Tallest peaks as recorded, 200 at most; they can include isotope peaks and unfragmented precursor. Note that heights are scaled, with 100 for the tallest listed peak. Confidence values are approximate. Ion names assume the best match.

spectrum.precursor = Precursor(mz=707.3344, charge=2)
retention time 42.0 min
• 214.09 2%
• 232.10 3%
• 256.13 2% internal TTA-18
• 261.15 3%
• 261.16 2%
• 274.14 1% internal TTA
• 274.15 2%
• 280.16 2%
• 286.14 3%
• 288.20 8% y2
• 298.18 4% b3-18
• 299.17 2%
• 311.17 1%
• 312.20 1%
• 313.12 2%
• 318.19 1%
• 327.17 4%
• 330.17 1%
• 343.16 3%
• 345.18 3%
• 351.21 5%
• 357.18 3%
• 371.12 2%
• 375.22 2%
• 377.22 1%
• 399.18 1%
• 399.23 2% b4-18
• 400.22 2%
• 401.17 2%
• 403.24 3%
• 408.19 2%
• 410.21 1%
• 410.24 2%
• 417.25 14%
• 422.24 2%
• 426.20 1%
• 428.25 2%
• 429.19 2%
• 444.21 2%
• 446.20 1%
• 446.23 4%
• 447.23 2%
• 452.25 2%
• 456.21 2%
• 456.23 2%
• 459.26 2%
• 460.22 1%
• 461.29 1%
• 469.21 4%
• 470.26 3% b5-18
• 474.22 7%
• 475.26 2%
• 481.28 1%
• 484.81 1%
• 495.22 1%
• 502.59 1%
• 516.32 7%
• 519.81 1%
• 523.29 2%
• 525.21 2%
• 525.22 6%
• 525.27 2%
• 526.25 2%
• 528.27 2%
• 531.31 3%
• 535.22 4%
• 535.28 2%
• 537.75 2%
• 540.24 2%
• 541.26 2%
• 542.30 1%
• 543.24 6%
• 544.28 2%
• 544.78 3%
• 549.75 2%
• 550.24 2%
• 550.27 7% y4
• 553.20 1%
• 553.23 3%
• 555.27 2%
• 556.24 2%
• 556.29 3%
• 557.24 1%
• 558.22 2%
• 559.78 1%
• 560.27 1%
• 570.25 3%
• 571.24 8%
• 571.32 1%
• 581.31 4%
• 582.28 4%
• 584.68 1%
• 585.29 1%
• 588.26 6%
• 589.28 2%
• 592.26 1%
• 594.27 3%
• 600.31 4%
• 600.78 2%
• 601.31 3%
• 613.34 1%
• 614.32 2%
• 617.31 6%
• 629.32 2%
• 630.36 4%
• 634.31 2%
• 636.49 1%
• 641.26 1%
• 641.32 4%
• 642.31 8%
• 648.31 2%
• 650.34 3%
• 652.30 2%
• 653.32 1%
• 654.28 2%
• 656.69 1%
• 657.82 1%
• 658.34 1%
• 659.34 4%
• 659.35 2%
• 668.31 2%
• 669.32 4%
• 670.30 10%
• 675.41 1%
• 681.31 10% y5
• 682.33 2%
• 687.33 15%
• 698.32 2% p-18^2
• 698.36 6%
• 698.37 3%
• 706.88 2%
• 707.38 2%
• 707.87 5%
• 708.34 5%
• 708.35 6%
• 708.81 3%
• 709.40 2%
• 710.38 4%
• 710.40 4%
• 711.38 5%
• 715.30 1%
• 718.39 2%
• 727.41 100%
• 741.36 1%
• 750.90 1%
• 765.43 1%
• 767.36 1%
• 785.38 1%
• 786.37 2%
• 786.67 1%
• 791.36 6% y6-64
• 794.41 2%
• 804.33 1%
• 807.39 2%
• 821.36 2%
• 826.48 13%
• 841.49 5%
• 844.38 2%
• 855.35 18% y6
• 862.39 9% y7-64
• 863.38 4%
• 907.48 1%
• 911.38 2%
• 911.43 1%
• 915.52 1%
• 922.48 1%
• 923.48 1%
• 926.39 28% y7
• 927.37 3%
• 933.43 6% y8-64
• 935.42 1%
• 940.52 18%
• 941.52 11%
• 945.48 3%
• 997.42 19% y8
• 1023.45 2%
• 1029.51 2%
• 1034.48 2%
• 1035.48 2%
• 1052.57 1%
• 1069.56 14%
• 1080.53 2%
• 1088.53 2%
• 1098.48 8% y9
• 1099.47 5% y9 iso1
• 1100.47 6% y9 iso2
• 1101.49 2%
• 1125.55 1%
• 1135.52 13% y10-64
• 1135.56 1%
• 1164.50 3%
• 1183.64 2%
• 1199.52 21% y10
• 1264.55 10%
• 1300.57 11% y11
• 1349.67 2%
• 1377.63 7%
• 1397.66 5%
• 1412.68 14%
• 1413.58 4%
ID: ITTTAAC(+71.04)MM(+15.99)DLR - 90% / ITTTAAC(+71.04)M(+15.99)MDLR - 5%
Positional isomers that this scan does not fully resolve.
Formula: C56H100N16O20S3
Monoisotopic mass: 1412.6462 Da
Precursor mass error: +5.7 ppm
Intensity explained: 23%
Cleavages seen: 9 of 11
Residues whose order the peaks leave open: M9-D10, L11-R12
Likely also present: SGSLENVPNVGVNK, charge 2, m/z 707.37; its peaks: 417.25 y4, 474.22 b5, 588.26 b6, 630.36 y6, 687.33 b7, 727.41 y7, 826.48 y8, 940.52 y9, 1069.56 y10

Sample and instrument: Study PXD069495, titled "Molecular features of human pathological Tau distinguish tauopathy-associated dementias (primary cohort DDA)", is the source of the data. Source species: Homo sapiens. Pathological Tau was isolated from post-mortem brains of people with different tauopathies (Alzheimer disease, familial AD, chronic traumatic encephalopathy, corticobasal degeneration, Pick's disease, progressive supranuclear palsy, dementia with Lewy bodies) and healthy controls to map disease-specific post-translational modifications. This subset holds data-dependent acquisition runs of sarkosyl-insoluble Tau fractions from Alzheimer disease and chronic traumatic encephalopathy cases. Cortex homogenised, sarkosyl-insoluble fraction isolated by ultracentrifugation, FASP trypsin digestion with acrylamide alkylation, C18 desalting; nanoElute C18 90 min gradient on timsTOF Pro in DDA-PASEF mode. Peptides were generated by digestion with trypsin. These spectra were measured on timsTOF Pro.